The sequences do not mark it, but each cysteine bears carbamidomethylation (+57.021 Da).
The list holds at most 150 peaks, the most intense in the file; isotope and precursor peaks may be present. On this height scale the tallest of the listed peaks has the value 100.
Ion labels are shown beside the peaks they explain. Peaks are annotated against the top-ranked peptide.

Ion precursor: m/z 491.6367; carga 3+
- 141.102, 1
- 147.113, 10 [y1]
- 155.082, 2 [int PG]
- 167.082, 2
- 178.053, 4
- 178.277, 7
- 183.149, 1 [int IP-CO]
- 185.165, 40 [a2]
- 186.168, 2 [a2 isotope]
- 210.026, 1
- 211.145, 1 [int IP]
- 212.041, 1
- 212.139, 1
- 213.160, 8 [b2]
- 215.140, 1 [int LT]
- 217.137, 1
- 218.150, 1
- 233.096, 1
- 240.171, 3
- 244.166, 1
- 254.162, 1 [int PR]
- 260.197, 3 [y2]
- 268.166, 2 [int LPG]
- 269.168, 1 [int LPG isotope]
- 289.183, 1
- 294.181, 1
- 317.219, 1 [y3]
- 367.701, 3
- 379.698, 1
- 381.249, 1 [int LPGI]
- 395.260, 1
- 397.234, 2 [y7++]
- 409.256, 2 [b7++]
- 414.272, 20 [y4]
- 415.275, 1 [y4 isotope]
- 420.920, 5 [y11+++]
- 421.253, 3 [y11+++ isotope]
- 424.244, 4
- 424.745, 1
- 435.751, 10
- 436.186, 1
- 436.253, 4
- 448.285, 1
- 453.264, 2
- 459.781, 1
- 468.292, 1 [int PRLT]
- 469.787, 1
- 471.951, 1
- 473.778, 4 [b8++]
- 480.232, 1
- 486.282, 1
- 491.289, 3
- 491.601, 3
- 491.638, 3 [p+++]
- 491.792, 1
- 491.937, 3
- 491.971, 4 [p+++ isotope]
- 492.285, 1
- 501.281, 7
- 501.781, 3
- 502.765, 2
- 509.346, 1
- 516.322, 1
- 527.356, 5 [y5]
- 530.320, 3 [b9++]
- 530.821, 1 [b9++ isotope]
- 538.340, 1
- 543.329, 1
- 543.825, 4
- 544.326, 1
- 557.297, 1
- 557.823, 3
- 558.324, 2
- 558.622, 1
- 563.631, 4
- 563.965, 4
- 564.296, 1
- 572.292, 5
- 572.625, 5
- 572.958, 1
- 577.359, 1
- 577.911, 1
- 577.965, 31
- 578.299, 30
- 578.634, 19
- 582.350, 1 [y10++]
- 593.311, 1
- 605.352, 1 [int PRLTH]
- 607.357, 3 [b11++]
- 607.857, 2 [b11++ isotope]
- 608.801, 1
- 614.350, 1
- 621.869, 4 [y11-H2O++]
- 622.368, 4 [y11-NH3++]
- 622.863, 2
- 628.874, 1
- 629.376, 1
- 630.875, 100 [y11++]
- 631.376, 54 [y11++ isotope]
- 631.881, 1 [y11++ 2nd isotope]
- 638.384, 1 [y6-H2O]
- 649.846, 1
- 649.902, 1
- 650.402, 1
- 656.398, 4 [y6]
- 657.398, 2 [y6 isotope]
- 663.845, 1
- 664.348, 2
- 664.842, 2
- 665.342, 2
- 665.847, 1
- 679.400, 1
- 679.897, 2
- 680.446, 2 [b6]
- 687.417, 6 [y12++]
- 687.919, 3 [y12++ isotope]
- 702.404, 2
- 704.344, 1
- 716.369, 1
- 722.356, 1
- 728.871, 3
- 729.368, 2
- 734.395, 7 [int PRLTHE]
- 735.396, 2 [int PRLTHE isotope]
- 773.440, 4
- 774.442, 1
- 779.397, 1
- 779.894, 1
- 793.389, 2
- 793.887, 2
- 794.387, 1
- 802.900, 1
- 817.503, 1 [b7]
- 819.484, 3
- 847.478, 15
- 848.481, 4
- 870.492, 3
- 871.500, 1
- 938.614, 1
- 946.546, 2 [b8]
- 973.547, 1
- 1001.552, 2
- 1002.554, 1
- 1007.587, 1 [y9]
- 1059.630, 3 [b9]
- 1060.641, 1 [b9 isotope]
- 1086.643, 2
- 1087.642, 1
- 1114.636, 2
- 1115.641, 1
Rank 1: VIPRLTHELPGIK
Probability correct: 0.99
Elemental formula: C68H117N19O17
Monoisotopic mass: 1471.8875 Da
Mass error: +0.5 ppm
Matched intensity: 54%
Cleavages seen: 11 of 12
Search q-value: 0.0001
Protein match: Deoxynucleotidyltransferase terminal-interacting protein 1 (DNTTIP1, Q9H147)
Residues: 135-147
Species: Homo sapiens
Measured neutral mass: 1471.888 Da
Residues whose order the peaks leave open: L5-T6

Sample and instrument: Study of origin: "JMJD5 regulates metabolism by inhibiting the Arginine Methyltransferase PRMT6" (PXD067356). Species in the dataset: Homo sapiens and Mus musculus. Protease: trypsin. Which instrument and fragmentation? Orbitrap Fusion Lumos and HCD.